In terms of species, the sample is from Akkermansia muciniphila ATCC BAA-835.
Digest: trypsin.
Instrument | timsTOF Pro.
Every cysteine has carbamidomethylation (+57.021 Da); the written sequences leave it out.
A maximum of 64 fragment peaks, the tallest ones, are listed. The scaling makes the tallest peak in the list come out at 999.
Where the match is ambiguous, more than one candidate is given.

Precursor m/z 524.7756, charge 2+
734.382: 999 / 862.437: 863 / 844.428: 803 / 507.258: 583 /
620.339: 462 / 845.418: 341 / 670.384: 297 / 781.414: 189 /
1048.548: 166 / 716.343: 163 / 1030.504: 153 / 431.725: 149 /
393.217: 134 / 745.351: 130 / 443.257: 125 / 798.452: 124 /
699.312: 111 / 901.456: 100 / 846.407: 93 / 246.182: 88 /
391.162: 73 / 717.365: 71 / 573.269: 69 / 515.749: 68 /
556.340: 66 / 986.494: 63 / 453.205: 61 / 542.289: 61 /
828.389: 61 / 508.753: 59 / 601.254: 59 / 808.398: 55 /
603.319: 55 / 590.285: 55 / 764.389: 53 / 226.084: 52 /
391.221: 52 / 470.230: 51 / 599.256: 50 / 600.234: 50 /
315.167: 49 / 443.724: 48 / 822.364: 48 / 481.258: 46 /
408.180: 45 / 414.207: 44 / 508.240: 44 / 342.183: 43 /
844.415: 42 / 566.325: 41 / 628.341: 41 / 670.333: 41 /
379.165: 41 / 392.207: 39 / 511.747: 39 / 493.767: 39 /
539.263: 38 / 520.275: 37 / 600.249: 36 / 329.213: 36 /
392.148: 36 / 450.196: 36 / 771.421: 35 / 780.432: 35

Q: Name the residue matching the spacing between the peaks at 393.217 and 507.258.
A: Gap: 114.041 | Match: asparagine (N) | Residue mass: 114.043

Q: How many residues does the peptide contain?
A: 9 residues.

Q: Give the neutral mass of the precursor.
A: 1047.537 Da, i.e. (m/z − 1.00728) × 2.

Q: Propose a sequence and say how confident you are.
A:
#1 SVQNLNM[+15.9949]VK, secure, 99%

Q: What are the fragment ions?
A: y6 (734.382); y7 (862.437); y4 (507.258); y5 (620.339); y7-NH3 (845.418); y6-CH4SO (670.384); precursor (1048.548); y7 2+ (431.725); y3 (393.217); y4-CH4SO (443.257); y2 (246.182); y6-NH3 (717.365); y5-CH4SO (556.340); b5 (542.289); y5-NH3 (603.319); b3 (315.167); y8 2+ (481.258)

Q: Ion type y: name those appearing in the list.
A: y2, y3, y4, y5, y6, y7 and y8.

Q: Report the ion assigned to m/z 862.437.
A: The peak at m/z 862.437 belongs to y7, i.e. the last 7 residues (QNLNMVK), charge 1+.